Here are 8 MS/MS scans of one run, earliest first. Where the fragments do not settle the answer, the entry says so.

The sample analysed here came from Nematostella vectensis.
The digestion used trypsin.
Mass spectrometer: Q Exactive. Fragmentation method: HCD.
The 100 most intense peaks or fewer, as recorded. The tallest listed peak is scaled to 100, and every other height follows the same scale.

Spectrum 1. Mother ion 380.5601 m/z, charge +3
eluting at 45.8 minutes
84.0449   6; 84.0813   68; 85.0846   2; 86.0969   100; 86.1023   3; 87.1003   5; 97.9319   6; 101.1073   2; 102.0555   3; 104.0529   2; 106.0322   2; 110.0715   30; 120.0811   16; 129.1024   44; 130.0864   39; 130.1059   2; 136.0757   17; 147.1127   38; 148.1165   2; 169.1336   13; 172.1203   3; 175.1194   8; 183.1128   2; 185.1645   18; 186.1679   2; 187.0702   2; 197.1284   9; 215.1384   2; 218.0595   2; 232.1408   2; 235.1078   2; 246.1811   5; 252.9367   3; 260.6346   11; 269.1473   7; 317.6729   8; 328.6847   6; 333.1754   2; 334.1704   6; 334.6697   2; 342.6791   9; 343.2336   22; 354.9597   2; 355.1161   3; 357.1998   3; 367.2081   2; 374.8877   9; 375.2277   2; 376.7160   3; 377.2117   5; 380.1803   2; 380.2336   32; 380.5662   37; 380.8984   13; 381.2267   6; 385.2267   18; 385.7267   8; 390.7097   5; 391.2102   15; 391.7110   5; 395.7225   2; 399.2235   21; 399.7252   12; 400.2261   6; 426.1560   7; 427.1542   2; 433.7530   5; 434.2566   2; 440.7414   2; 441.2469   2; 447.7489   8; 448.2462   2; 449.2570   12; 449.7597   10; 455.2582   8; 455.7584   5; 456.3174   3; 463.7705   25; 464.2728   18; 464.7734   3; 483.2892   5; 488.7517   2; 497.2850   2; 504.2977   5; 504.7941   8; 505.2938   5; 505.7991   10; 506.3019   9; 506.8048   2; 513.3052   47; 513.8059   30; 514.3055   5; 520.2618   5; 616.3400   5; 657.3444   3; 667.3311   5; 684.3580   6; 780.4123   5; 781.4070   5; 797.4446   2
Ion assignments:
* 147.1127 = y1 +K
* 246.1811 = y2 +V
* 343.2336 = y3 +P
* 172.1203 = y3++
* 456.3174 = y4 +I
* 269.1473 = b4++
* 684.3580 = b5 +F
* 342.6791 = b5++
* 797.4446 = b6 +I
* 399.2235 = b6++
* 447.7489 = b7++ +P
* 497.2850 = b8++ +V
* 129.1024 = y1-H2O
* 130.0864 = y1-NH3
* 520.2618 = b4-NH3
* 260.6346 = b4-NH3++
* 667.3311 = b5-NH3
* 334.1704 = b5-NH3++
* 780.4123 = b6-NH3
* 390.7097 = b6-NH3++
* 101.1073 = a1
* 374.8877 = parent-NH3+++
* 169.1336 = internal-PV-CO
* 197.1284 = internal-PV
* 84.0813 = imm K-NH3
* 86.0969 = imm L/I
* 110.0715 = imm H
* 120.0811 = imm F
* 85.0846 = imm K-NH3 M+1
* 87.1003 = imm L/I M+1
* 130.1059 = y1-H2O M+1
* 148.1165 = y1 M+1
* 334.6697 = b5-NH3++ M+1
* 399.7252 = b6++ M+1
* 400.2261 = b6++ M+2
* 448.2462 = b7++ M+1
Peptide call: KRHDFIPVK
Confidence: likely
Observed mass: 1138.658 Da

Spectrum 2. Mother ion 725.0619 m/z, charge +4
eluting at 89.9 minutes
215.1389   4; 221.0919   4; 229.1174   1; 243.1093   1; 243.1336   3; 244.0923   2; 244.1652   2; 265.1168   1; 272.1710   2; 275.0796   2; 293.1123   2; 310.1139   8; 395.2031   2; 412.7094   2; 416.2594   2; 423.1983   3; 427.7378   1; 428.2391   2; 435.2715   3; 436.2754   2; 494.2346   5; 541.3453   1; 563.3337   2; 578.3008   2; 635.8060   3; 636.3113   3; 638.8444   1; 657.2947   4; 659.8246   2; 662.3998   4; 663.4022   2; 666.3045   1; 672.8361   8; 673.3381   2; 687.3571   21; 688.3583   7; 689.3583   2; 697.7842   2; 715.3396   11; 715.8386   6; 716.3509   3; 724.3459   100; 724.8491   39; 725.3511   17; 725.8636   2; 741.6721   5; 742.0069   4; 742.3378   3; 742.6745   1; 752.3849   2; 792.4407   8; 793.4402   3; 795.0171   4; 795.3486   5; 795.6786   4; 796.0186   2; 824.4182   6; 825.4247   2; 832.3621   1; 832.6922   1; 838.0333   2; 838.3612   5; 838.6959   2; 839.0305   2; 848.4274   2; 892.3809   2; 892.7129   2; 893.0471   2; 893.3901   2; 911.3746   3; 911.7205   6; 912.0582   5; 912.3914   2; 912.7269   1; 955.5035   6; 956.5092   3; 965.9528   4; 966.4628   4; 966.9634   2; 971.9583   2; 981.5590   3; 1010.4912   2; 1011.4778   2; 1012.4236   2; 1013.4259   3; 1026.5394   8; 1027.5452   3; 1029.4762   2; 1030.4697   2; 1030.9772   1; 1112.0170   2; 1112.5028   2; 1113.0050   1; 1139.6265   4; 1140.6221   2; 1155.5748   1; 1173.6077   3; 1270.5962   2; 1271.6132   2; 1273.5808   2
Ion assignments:
* 687.3571 = y5
* 824.4182 = y6 +H
* 412.7094 = y6++
* 1010.4912 = y7 +W
* 1270.5962 = y9 +PY
* 635.8060 = y9++
* 666.3045 = y14+++
* 1112.0170 = y16++ +PE
* 741.6721 = y16+++
* 795.0171 = y17+++ +C(+57.02)
* 838.0333 = y18+++ +E
* 892.3809 = y19+++ +Y
* 911.3746 = y20+++ +G
* 221.0919 = b2 +YG
* 636.3113 = y9++ M+1
* 688.3583 = y5 M+1
* 689.3583 = y5 M+2
* 742.0069 = y16+++ M+1
* 742.3378 = y16+++ M+2
* 742.6745 = y16+++ M+3
* 795.3486 = y17+++ M+1
* 795.6786 = y17+++ M+2
* 796.0186 = y17+++ M+3
* 825.4247 = y6 M+1
* 838.3612 = y18+++ M+1
* 838.6959 = y18+++ M+2
* 839.0305 = y18+++ M+3
* 892.7129 = y19+++ M+1
* 893.0471 = y19+++ M+2
Peptide call: YGYEC(+57.02)PEERDYYPYWHPTQWR selected as M+2
Confidence: confident
Mods: carbamidomethylation on C5
Explained intensity: 23%
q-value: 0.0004
Observed mass: 2896.218 Da (M+2 peak)
Residues whose order the peaks leave open: P6-E7, E8-Y12, P13-Y14, P17-R21

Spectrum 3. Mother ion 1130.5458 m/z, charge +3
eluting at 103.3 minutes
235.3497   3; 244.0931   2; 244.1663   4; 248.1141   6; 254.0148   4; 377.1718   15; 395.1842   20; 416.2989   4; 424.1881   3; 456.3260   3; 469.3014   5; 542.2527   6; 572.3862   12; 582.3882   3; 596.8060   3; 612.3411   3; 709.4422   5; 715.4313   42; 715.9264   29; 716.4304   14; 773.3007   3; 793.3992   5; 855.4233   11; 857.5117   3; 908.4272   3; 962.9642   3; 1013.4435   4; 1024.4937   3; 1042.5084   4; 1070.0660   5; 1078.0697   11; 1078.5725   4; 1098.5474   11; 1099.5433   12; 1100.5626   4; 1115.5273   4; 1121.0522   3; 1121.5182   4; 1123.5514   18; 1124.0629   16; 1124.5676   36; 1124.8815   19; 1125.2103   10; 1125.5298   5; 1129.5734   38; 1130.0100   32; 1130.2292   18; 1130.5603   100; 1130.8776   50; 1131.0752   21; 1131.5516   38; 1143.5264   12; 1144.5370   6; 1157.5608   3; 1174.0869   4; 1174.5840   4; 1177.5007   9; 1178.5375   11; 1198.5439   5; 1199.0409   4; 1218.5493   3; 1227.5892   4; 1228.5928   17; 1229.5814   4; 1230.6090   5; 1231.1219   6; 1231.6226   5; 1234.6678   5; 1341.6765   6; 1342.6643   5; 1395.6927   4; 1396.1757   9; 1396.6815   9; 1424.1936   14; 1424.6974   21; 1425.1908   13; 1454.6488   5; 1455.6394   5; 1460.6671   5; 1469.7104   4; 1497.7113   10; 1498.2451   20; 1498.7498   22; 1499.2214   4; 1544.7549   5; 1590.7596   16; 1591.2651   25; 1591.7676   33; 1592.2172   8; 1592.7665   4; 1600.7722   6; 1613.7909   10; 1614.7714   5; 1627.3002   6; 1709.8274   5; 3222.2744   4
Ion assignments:
* 416.2989 = y3 +LKR
* 572.3862 = y5 +GV
* 709.4422 = y6 +H
* 612.3411 = y10++
* 1709.8274 = y14
* 855.4233 = y14++
* 1123.5514 = y18++
* 1174.0869 = y19++ +T
* 1230.6090 = y20++ +L
* 1395.6927 = y24++
* 1424.1936 = y25++ +G
* 1497.7113 = y26++ +F
* 1590.7596 = y27++ +W
* 395.1842 = b3 +HAW
* 542.2527 = b4 +F
* 1143.5264 = b11
* 1198.5439 = b21++
* 377.1718 = b3-H2O
* 1125.5298 = b11-H2O
* 1115.5273 = a11
* 424.1881 = internal-PYY
* 1124.0629 = y18++ M+1
* 1124.5676 = y18++ M+2
* 1144.5370 = b11 M+1
* 1174.5840 = y19++ M+1
* 1199.0409 = b21++ M+1
* 1424.6974 = y25++ M+1
* 1425.1908 = y25++ M+2
* 1591.2651 = y27++ M+1
* 1591.7676 = y27++ M+2
Peptide call: HAWFGGGTDLTPYYLNEQDVMHFHGVLKR selected as M+1
Confidence: probable
Mods: none
Explained intensity: 32%
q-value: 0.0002
Observed mass: 3388.616 Da (M+1 peak)
Residues whose order the peaks leave open: H1-A2, G6-D9, P12-L15, N16-D19, V20-M21, H22-F23, G25-V26, L27-R29

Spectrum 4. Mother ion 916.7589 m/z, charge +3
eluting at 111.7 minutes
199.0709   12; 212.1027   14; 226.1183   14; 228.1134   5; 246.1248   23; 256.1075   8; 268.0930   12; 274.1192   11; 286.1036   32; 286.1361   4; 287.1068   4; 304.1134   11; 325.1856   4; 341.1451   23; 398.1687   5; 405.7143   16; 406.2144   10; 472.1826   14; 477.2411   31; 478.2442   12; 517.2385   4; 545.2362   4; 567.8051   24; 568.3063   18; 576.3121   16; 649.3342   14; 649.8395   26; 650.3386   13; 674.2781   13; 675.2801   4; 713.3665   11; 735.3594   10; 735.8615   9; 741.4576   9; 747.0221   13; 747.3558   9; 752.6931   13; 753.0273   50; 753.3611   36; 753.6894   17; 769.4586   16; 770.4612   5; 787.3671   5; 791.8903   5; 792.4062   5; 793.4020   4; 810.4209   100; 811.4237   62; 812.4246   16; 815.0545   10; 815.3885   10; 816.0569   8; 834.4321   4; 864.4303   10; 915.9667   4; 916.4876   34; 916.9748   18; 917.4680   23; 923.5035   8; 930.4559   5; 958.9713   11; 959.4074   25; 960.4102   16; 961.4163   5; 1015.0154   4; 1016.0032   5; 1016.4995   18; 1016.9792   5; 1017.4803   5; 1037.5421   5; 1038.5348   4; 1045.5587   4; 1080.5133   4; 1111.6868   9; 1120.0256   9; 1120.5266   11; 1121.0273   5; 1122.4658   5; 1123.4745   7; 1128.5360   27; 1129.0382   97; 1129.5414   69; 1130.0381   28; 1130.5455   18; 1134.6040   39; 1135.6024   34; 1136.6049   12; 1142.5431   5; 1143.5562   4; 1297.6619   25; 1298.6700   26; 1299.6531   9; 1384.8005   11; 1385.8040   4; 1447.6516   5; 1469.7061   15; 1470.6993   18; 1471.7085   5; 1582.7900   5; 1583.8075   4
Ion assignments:
* 477.2411 = y4
* 576.3121 = y5 +V
* 713.3665 = y6 +H
* 810.4209 = y7 +P
* 405.7143 = y7++
* 923.5035 = y8 +L
* 1037.5421 = y9 +N
* 1134.6040 = y10 +P
* 567.8051 = y10++
* 1297.6619 = y11 +Y
* 649.3342 = y11++
* 1469.7061 = y13 +GD
* 735.3594 = y13++
* 1582.7900 = y14 +L
* 1128.5360 = y20++
* 304.1134 = b3 +DTS
* 792.4062 = y7-H2O
* 1120.0256 = y20-NH3++
* 199.0709 = b2-H2O
* 286.1036 = b3-H2O
* 472.1826 = b4-H2O
* 212.1027 = internal-PN
* 226.1183 = internal-PQ
* 246.1248 = internal-SW-CO
* 256.1075 = internal-SW-H2O
* 274.1192 = internal-SW
* 325.1856 = internal-PNL
* 341.1451 = internal-PQD
* 398.1687 = internal-PQDG
* 545.2362 = internal-PQDGF
* 674.2781 = internal-PQDGFE
* 287.1068 = b3-H2O M+1
* 406.2144 = y7++ M+1
* 478.2442 = y4 M+1
* 568.3063 = y10++ M+1
* 649.8395 = y11++ M+1
* 650.3386 = y11++ M+2
* 675.2801 = internal-PQDGFE M+1
* 735.8615 = y13++ M+1
* 811.4237 = y7 M+1
* 812.4246 = y7 M+2
* 1120.5266 = y20-NH3++ M+1
* 1121.0273 = y20-NH3++ M+2
* 1129.0382 = y20++ M+1
* 1129.5414 = y20++ M+2
* 1130.0381 = y20++ M+3
* 1135.6024 = y10 M+1
* 1136.6049 = y10 M+2
* 1298.6700 = y11 M+1
* 1470.6993 = y13 M+1
* 1471.7085 = y13 M+2
Peptide call: DTSWPQDGFELGDYPNLPHVSSQR selected as M+3
Confidence: confident
Mods: none
Explained intensity: 66%
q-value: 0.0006
Observed mass: 2747.255 Da (M+3 peak)
Residues whose order the peaks leave open: D1-S3, P5-E10, G12-D13, S21-R24

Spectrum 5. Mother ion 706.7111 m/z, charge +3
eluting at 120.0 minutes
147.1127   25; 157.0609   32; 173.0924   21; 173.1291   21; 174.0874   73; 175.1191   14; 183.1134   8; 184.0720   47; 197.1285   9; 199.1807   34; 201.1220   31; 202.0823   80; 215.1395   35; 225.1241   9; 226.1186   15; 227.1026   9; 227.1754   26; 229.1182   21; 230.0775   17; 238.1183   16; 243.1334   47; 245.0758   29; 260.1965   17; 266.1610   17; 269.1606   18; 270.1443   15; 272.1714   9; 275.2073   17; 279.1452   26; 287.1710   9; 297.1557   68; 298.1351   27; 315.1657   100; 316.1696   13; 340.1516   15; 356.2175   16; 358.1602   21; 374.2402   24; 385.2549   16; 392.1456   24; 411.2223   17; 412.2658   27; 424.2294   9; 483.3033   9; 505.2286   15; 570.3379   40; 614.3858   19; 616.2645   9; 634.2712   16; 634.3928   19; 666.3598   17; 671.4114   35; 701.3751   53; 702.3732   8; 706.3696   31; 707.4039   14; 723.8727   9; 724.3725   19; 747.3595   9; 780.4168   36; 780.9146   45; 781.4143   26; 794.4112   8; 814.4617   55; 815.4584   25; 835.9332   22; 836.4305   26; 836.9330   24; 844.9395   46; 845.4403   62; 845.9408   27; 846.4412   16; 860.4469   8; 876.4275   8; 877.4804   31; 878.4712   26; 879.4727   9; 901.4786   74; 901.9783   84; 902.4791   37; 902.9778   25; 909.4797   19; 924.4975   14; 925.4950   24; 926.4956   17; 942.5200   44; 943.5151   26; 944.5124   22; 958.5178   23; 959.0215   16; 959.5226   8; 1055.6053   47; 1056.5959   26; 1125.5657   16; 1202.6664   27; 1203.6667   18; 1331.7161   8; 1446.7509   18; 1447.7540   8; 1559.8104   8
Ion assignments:
* 147.1127 = y1 +K
* 275.2073 = y2 +K
* 412.2658 = y3 +H
* 483.3033 = y4 +A
* 570.3379 = y5 +S
* 701.3751 = y6 +M
* 814.4617 = y7 +L
* 942.5200 = y8 +Q
* 1055.6053 = y9 +L
* 1202.6664 = y10 +F
* 1331.7161 = y11 +E
* 666.3598 = y11++
* 1446.7509 = y12 +D
* 723.8727 = y12++
* 1559.8104 = y13 +L
* 780.4168 = y13++
* 844.9395 = y14++ +E
* 901.4786 = y15++ +I
* 202.0823 = b2 +NS
* 315.1657 = b3 +I
* 925.4950 = y8-NH3
* 835.9332 = y14-H2O++
* 836.4305 = y14-NH3++
* 184.0720 = b2-H2O
* 297.1557 = b3-H2O
* 411.2223 = b4-NH3
* 174.0874 = a2
* 287.1710 = a3
* 173.1291 = internal-SI-CO
* 183.1134 = internal-SI-H2O
* 199.1807 = internal-II-CO
* 201.1220 = internal-SI
* 215.1395 = internal-IE-CO
* 225.1241 = internal-IE-H2O
* 227.1754 = internal-II
* 229.1182 = internal-LD
* 243.1334 = internal-IE
* 245.0758 = internal-DE
* 266.1610 = internal-HK
* 340.1516 = internal-ELD-H2O
* 356.2175 = internal-IIE
* 358.1602 = internal-ELD
* 392.1456 = internal-DEF
* 424.2294 = internal-SAHK
* 505.2286 = internal-LDEF
* 316.1696 = b3 M+1
* 702.3732 = y6 M+1
* 724.3725 = y12++ M+1
* 780.9146 = y13++ M+1
* 781.4143 = y13++ M+2
* 815.4584 = y7 M+1
* 836.9330 = y14-NH3++ M+1
* 845.4403 = y14++ M+1
* 845.9408 = y14++ M+2
* 846.4412 = y14++ M+3
* 901.9783 = y15++ M+1
* 902.4791 = y15++ M+2
* 902.9778 = y15++ M+3
* 926.4956 = y8-NH3 M+1
* 943.5151 = y8 M+1
* 944.5124 = y8 M+2
* 1203.6667 = y10 M+1
* 1447.7540 = y12 M+1
Peptide call: NSIIELDEFLQLMSAHKK selected as M+2
Confidence: confident
Mods: none
Explained intensity: 75%
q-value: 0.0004
Observed mass: 2117.111 Da (M+2 peak)
Residues whose order the peaks leave open: N1-S2

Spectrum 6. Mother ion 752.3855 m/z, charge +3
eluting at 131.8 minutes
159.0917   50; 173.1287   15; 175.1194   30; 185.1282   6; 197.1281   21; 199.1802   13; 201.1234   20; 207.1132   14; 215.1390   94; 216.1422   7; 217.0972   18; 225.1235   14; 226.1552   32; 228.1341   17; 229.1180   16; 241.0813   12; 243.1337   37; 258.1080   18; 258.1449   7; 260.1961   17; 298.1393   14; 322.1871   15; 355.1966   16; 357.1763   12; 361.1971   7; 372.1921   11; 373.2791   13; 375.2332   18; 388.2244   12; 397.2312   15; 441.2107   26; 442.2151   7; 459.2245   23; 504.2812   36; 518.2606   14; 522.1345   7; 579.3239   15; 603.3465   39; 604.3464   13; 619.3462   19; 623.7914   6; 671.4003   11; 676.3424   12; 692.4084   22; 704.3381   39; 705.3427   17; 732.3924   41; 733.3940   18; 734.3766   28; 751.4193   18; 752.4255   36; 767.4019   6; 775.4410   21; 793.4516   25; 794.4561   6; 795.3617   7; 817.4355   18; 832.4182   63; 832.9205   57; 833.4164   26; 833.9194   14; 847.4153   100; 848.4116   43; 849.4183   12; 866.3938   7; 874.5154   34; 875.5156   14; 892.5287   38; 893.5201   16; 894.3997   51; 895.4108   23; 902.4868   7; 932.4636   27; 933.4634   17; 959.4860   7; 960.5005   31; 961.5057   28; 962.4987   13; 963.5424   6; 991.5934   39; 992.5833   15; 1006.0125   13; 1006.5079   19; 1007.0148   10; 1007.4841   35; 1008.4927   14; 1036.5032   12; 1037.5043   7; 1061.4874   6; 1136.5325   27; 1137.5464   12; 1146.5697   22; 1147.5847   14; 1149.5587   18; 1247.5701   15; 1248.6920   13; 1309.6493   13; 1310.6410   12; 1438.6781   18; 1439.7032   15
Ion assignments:
* 175.1194 = y1 +R
* 375.2332 = y3 +SL
* 504.2812 = y4 +E
* 603.3465 = y5 +V
* 732.3924 = y6 +E
* 847.4153 = y7 +D
* 960.5005 = y8 +L
* 1146.5697 = y9 +W
* 1309.6493 = y10 +Y
* 1438.6781 = y11 +E
* 832.4182 = y13++ +PK
* 932.4636 = y15++ +SI
* 1006.0125 = y16++ +F
* 243.1337 = b2 +EL
* 225.1235 = b2-H2O
* 372.1921 = b3-H2O
* 459.2245 = b4-H2O
* 215.1390 = a2
* 355.1966 = internal-PKE
* 518.2606 = internal-PKEY
* 704.3381 = internal-PKEYW
* 159.0917 = imm W
* 216.1422 = a2 M+1
* 604.3464 = y5 M+1
* 705.3427 = internal-PKEYW M+1
* 733.3940 = y6 M+1
* 832.9205 = y13++ M+1
* 833.4164 = y13++ M+2
* 833.9194 = y13++ M+3
* 848.4116 = y7 M+1
* 849.4183 = y7 M+2
* 961.5057 = y8 M+1
* 1006.5079 = y16++ M+1
* 1007.0148 = y16++ M+2
Peptide call: ELFSIPKEYWLDEVESLR selected as M+2
Confidence: confident
Mods: none
Explained intensity: 48%
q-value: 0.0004
Observed mass: 2254.135 Da (M+2 peak)
Residues whose order the peaks leave open: E1-L2, S4-I5, P6-K7, S16-L17

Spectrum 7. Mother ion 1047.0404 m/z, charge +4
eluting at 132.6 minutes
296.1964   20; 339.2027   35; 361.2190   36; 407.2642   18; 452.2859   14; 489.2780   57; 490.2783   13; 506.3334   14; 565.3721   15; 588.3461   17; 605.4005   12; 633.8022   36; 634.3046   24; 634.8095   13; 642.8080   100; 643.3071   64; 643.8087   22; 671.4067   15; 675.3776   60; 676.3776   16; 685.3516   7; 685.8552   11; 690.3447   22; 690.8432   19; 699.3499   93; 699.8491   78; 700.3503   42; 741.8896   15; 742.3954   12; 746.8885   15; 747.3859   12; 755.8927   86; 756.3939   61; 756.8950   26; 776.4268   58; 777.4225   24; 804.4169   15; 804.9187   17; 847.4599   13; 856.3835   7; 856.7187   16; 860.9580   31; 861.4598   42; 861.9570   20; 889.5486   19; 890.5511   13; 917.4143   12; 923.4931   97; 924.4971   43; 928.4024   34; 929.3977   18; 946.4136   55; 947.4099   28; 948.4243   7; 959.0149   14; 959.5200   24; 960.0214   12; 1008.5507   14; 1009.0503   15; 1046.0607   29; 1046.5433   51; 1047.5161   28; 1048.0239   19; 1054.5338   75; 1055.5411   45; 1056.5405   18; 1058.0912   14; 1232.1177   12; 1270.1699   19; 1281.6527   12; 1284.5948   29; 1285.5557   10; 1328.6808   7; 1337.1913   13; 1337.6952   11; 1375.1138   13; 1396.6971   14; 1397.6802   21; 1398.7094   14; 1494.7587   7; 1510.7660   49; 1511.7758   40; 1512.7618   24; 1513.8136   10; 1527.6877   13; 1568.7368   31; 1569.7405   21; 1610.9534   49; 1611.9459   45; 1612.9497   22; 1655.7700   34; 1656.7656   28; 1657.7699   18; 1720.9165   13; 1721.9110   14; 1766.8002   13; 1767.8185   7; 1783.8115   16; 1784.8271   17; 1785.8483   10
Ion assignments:
* 361.2190 = y3 +SVR
* 489.2780 = y4 +Q
* 588.3461 = y5 +V
* 675.3776 = y6 +S
* 776.4268 = y7 +T
* 923.4931 = y8 +F
* 1054.5338 = y9 +M
* 1281.6527 = y11 +NL
* 1396.6971 = y12 +D
* 1568.7368 = y14 +GD
* 1655.7700 = y15 +S
* 1783.8115 = y16 +Q
* 1513.8136 = y28++
* 946.4136 = b8
* 1284.5948 = b11 +PIQ
* 642.8080 = b11++
* 1397.6802 = b12 +I
* 699.3499 = b12++
* 1510.7660 = b13 +L
* 755.8927 = b13++
* 804.4169 = b14++ +P
* 1720.9165 = b15 +L
* 860.9580 = b15++
* 959.0149 = b17++ +PV
* 1008.5507 = b18++ +V
* 1058.0912 = b19++ +V
* 1766.8002 = y16-NH3
* 928.4024 = b8-H2O
* 633.8022 = b11-H2O++
* 690.3447 = b12-H2O++
* 746.8885 = b13-H2O++
* 296.1964 = internal-PVV
* 339.2027 = internal-PIQ
* 407.2642 = internal-PLPV
* 452.2859 = internal-PIQI
* 506.3334 = internal-PLPVV
* 565.3721 = internal-PIQIL
* 605.4005 = internal-PLPVVV
* 490.2783 = y4 M+1
* 634.3046 = b11-H2O++ M+1
* 634.8095 = b11-H2O++ M+2
* 643.3071 = b11++ M+1
* 643.8087 = b11++ M+2
* 676.3776 = y6 M+1
* 690.8432 = b12-H2O++ M+1
* 699.8491 = b12++ M+1
* 700.3503 = b12++ M+2
* 747.3859 = b13-H2O++ M+1
* 756.3939 = b13++ M+1
* 756.8950 = b13++ M+2
* 804.9187 = b14++ M+1
* 861.4598 = b15++ M+1
* 861.9570 = b15++ M+2
* 924.4971 = y8 M+1
* 929.3977 = b8-H2O M+1
* 947.4099 = b8 M+1
* 959.5200 = b17++ M+1
* 960.0214 = b17++ M+2
* 1009.0503 = b18++ M+1
* 1055.5411 = y9 M+1
* 1056.5405 = y9 M+2
* 1511.7758 = b13 M+1
* 1569.7405 = y14 M+1
* 1656.7656 = y15 M+1
* 1657.7699 = y15 M+2
* 1721.9110 = b15 M+1
* 1767.8185 = y16-NH3 M+1
* 1784.8271 = y16 M+1
Peptide call: EHNNQHSVPIQILPLPVVVGNLQSGDDNLMFTSVQSVR selected as M+3
Confidence: possible
Other possibilities: EHNNQHSVPIQILPLPVVVGN(+0.98)LQSGDDNLMFTSVQSVR selected as M+2 (possible); EHNNQHSVPIQILPLPVVVGNLQ(+0.98)SGDDNLMFTSVQSVR selected as M+2 (unlikely)
A deamidated peptide is hard to tell from a heavier isotope of the unmodified one.
Observed mass: 4184.132 Da (M+3 peak)

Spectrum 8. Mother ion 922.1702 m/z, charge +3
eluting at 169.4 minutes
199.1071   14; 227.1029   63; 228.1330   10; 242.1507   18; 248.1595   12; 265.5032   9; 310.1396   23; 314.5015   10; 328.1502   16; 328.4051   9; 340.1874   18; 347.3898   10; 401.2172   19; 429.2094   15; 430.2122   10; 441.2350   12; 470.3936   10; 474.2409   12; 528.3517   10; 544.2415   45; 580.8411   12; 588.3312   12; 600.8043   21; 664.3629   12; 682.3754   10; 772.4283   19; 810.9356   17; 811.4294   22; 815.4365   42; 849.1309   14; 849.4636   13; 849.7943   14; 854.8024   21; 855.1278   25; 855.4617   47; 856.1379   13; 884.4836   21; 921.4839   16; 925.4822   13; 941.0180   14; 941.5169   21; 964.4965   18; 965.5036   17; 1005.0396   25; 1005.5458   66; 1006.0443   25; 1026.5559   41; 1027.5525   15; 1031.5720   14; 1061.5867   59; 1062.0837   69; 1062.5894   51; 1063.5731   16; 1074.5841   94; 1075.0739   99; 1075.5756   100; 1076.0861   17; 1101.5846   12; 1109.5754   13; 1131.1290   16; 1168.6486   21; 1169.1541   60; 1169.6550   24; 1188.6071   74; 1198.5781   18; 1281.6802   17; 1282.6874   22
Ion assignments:
* 248.1595 = y2 +TK
* 1109.5754 = y9
* 810.9356 = y13++
* 884.4836 = y14++ +F
* 941.0180 = y15++ +L
* 1005.0396 = y16++ +Q
* 1061.5867 = y17++ +L
* 1168.6486 = y19++ +TI
* 1281.6802 = y21++ +PE
* 854.8024 = y21+++
* 964.4965 = y8-NH3
* 941.5169 = y15++ M+1
* 965.5036 = y8-NH3 M+1
* 1005.5458 = y16++ M+1
* 1006.0443 = y16++ M+2
* 1062.0837 = y17++ M+1
* 1062.5894 = y17++ M+2
* 1169.1541 = y19++ M+1
* 1169.6550 = y19++ M+2
Peptide call: LSPETILQLFNQLRQEYTNIITK selected as M+2
Confidence: probable
Mods: none
Explained intensity: 33%
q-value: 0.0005
Observed mass: 2763.489 Da (M+2 peak)
Residues whose order the peaks leave open: L1-S2, P3-E4, T5-I6, N11-R14, Q15-I21, T22-K23